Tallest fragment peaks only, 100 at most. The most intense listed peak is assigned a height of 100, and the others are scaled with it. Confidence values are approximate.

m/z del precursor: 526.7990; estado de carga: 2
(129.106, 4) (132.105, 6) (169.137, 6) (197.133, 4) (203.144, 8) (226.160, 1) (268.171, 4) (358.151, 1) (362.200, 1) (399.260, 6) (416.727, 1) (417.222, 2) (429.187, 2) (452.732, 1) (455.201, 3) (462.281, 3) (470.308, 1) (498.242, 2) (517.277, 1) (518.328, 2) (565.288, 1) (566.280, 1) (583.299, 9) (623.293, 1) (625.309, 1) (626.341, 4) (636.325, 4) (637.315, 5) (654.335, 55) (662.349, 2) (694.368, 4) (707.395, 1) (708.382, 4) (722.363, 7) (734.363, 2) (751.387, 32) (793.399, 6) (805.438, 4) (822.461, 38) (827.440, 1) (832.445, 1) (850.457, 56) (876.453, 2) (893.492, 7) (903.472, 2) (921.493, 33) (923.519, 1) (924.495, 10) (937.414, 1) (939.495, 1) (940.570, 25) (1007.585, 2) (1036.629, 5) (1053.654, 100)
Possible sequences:
#1 KPGYHAPVAL (almost certain)
Monoisotopic mass: 1051.5815 Da
Error: +1.9 ppm
Intensity explained: 55%
Cleavages seen: 7 of 9
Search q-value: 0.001
Measured neutral mass: 1051.583 Da
Assigned peaks: y4+ 399.260 | y8+ 827.440 | y9+ 924.495 | b5+ 583.299 | b6+ 654.335 | b7+ 751.387 | b8+ 850.457 | b9+ 921.493 | b5-H2O+ 565.288 | b6-H2O+ 636.325 | b6-NH3+ 637.315 | b7-NH3+ 734.363 | b8-H2O+ 832.445 | b8-H2O++ 416.727 | b8-NH3++ 417.222 | a6+ 626.341 | a8+ 822.461 | int(GYH) 358.151 | int(GYHA) 429.187 | int(PGYH) 455.201 | int(PGYHAP) 623.293

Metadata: Sample from Homo sapiens. Peptides analyzed as is, no protease digest. Acquired on Q Exactive.